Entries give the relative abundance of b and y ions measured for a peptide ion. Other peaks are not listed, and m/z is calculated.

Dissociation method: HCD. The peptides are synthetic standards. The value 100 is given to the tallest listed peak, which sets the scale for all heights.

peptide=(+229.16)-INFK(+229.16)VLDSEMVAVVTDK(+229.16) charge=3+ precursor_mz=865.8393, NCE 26
x: 376.276; h: 50; id: y1
x: 644.905; h: 100; id: b7 2+
x: 691.419; h: 50; id: y4
x: 818.463; h: 50; id: b10 2+
x: 867.997; h: 100; id: b11 2+
x: 903.515; h: 100; id: b12 2+
x: 953.050; h: 50; id: b13 2+

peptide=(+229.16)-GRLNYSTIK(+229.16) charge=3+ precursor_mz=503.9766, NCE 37
x: 222.150; h: 21; id: b2 2+
x: 245.184; h: 3; id: y2 2+
x: 278.692; h: 2; id: b3 2+
x: 335.714; h: 15; id: b4 2+
x: 376.276; h: 100; id: y1
x: 417.245; h: 7; id: b5 2+
x: 443.293; h: 3; id: b2
x: 460.761; h: 13; id: b6 2+
x: 489.360; h: 61; id: y2
x: 511.285; h: 31; id: b7 2+
x: 556.377; h: 3; id: b3
x: 567.827; h: 14; id: b8 2+
x: 590.407; h: 58; id: y3
x: 833.483; h: 2; id: b5
x: 840.503; h: 10; id: y5
x: 920.515; h: 3; id: b6
x: 954.546; h: 4; id: y6
x: 1021.563; h: 7; id: b7
x: 1067.630; h: 3; id: y7
x: 1134.647; h: 6; id: b8

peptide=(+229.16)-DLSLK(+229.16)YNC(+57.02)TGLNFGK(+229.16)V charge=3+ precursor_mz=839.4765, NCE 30
x: 345.197; h: 83; id: b1
x: 458.281; h: 32; id: b2
x: 475.344; h: 20; id: y2
x: 508.331; h: 77; id: b5 2+
x: 532.366; h: 85; id: y3
x: 545.313; h: 22; id: b3
x: 589.863; h: 62; id: b6 2+
x: 646.884; h: 75; id: b7 2+
x: 658.397; h: 15; id: b4
x: 679.434; h: 67; id: y4
x: 726.900; h: 65; id: b8 2+
x: 777.424; h: 77; id: b9 2+
x: 793.477; h: 100; id: y5
x: 805.934; h: 95; id: b10 2+
x: 862.476; h: 100; id: b11 2+
x: 906.561; h: 30; id: y6
x: 919.498; h: 92; id: b12 2+
x: 930.016; h: 32; id: y12 2+
x: 963.582; h: 55; id: y7
x: 986.558; h: 22; id: y13 2+
x: 993.032; h: 48; id: b13 2+
x: 1021.543; h: 22; id: b14 2+
x: 1030.074; h: 43; id: y14 2+
x: 1064.630; h: 32; id: y8
x: 1086.616; h: 45; id: y15 2+
x: 1178.719; h: 10; id: b6
x: 1224.661; h: 18; id: y9
x: 1292.761; h: 10; id: b7
x: 1338.704; h: 22; id: y10
x: 1501.767; h: 15; id: y11

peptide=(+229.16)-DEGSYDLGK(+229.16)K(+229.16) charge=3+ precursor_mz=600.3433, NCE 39
x: 345.197; h: 24; id: b1
x: 367.270; h: 2; id: y2 2+
x: 376.276; h: 22; id: y1
x: 395.781; h: 10; id: y3 2+
x: 452.323; h: 100; id: y4 2+
x: 474.240; h: 15; id: b2
x: 509.837; h: 8; id: y5 2+
x: 531.261; h: 4; id: b3
x: 618.293; h: 10; id: b4
x: 634.884; h: 3; id: y7 2+
x: 663.395; h: 14; id: y8 2+
x: 712.377; h: 7; id: b9 2+
x: 727.916; h: 15; id: y9 2+
x: 781.357; h: 9; id: b5
x: 790.555; h: 5; id: y3
x: 896.383; h: 39; id: b6
x: 903.639; h: 3; id: y4
x: 1009.468; h: 3; id: b7
x: 1018.666; h: 2; id: y5
x: 1066.489; h: 2; id: b8

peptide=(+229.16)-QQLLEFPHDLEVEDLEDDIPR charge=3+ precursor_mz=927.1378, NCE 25
x: 120.081; h: 21; id: F immonium
x: 175.119; h: 9; id: y1
x: 272.172; h: 35; id: y2
x: 358.229; h: 9; id: b1
x: 385.256; h: 47; id: y3
x: 486.287; h: 6; id: b2
x: 500.283; h: 29; id: y4
x: 599.371; h: 12; id: b3
x: 611.843; h: 35; id: b8 2+
x: 615.310; h: 12; id: y5
x: 669.356; h: 100; id: b9 2+
x: 725.898; h: 53; id: b10 2+
x: 744.352; h: 15; id: y6
x: 790.420; h: 91; id: b11 2+
x: 839.954; h: 38; id: b12 2+
x: 841.498; h: 76; id: b5
x: 847.897; h: 12; id: y14 2+
x: 857.436; h: 26; id: y7
x: 896.423; h: 56; id: y15 2+
x: 904.475; h: 29; id: b13 2+
x: 961.989; h: 32; id: b14 2+
x: 969.958; h: 26; id: y16 2+
x: 972.463; h: 29; id: y8
x: 988.567; h: 82; id: b6
x: 1018.531; h: 12; id: b15 2+
x: 1083.052; h: 9; id: b16 2+
x: 1101.506; h: 47; id: y9
x: 1140.565; h: 12; id: b17 2+
x: 1198.079; h: 26; id: b18 2+
x: 1200.574; h: 47; id: y10
x: 1222.678; h: 6; id: b8
x: 1254.621; h: 12; id: b19 2+
x: 1329.617; h: 32; id: y11
x: 1442.701; h: 18; id: y12
x: 1557.728; h: 18; id: y13

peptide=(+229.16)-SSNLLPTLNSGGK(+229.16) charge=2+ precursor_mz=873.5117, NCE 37
x: 317.202; h: 14; id: b1
x: 376.276; h: 11; id: y1
x: 404.234; h: 13; id: b2
x: 433.297; h: 12; id: y2
x: 490.319; h: 16; id: y3
x: 501.793; h: 1; id: y8 2+
x: 518.277; h: 75; id: b3
x: 577.351; h: 22; id: y4
x: 631.361; h: 100; id: b4
x: 691.394; h: 25; id: y5
x: 744.445; h: 68; id: b5
x: 804.478; h: 13; id: y6
x: 841.498; h: 2; id: b6
x: 905.525; h: 9; id: y7
x: 942.546; h: 7; id: b7
x: 1002.578; h: 93; id: y8
x: 1055.630; h: 3; id: b8
x: 1115.662; h: 13; id: y9
x: 1169.673; h: 3; id: b9
x: 1228.746; h: 3; id: y10
x: 1342.789; h: 2; id: y11
x: 1429.821; h: 2; id: y12

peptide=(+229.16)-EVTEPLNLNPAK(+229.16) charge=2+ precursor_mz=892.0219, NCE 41
x: 359.213; h: 94; id: b1
x: 376.276; h: 54; id: y1
x: 447.313; h: 12; id: y2
x: 458.281; h: 52; id: b2
x: 544.366; h: 100; id: y3
x: 559.329; h: 46; id: b3
x: 658.409; h: 25; id: y4
x: 688.371; h: 79; id: b4
x: 771.493; h: 7; id: y5
x: 785.424; h: 15; id: b5
x: 885.536; h: 6; id: y6
x: 898.508; h: 12; id: b6
x: 998.620; h: 2; id: y7
x: 1012.551; h: 19; id: b7
x: 1095.672; h: 9; id: y8
x: 1125.635; h: 4; id: b8
x: 1239.678; h: 5; id: b9

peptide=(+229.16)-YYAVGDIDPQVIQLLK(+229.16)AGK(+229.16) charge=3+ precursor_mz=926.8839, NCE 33
x: 376.276; h: 5; id: y1
x: 393.234; h: 17; id: b1
x: 431.300; h: 6; id: y4 2+
x: 433.297; h: 16; id: y2
x: 487.842; h: 6; id: y5 2+
x: 504.334; h: 20; id: y3
x: 544.384; h: 6; id: y6 2+
x: 556.297; h: 14; id: b2
x: 608.413; h: 9; id: y7 2+
x: 627.334; h: 17; id: b3
x: 664.955; h: 11; id: y8 2+
x: 714.489; h: 6; id: y9 2+
x: 726.402; h: 24; id: b4
x: 783.424; h: 4; id: b5
x: 827.045; h: 100; id: y11 2+
x: 861.592; h: 16; id: y4
x: 884.558; h: 7; id: y12 2+
x: 898.451; h: 19; id: b6
x: 941.101; h: 14; id: y13 2+
x: 974.676; h: 12; id: y5
x: 998.614; h: 2; id: y14 2+
x: 1011.535; h: 9; id: b7
x: 1027.125; h: 13; id: y15 2+
x: 1076.659; h: 5; id: y16 2+
x: 1087.760; h: 8; id: y6
x: 1112.177; h: 4; id: y17 2+
x: 1126.562; h: 49; id: b8
x: 1138.159; h: 6; id: b16 2+
x: 1173.677; h: 4; id: b17 2+
x: 1193.709; h: 4; id: y18 2+
x: 1202.188; h: 2; id: b18 2+
x: 1215.819; h: 7; id: y7
x: 1328.903; h: 5; id: y8
x: 1351.673; h: 3; id: b10
x: 1427.971; h: 1; id: y9
x: 1450.742; h: 1; id: b11
x: 1653.083; h: 1; id: y11

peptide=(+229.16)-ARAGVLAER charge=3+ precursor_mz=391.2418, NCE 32
x: 175.119; h: 99; id: y1
x: 188.103; h: 1; id: y3 2+
x: 229.158; h: 21; id: b2 2+
x: 244.645; h: 7; id: y4 2+
x: 264.676; h: 1; id: b3 2+
x: 293.187; h: 9; id: b4 2+
x: 301.207; h: 6; id: b1
x: 304.162; h: 10; id: y2
x: 342.721; h: 16; id: b5 2+
x: 375.199; h: 65; id: y3
x: 399.263; h: 48; id: b6 2+
x: 434.782; h: 49; id: b7 2+
x: 436.259; h: 3; id: y8 2+
x: 488.283; h: 100; id: y4
x: 499.303; h: 61; id: b8 2+
x: 585.367; h: 3; id: b4
x: 587.351; h: 16; id: y5
x: 644.373; h: 29; id: y6
x: 684.435; h: 9; id: b5
x: 715.410; h: 29; id: y7
x: 797.519; h: 10; id: b6
x: 868.557; h: 8; id: b7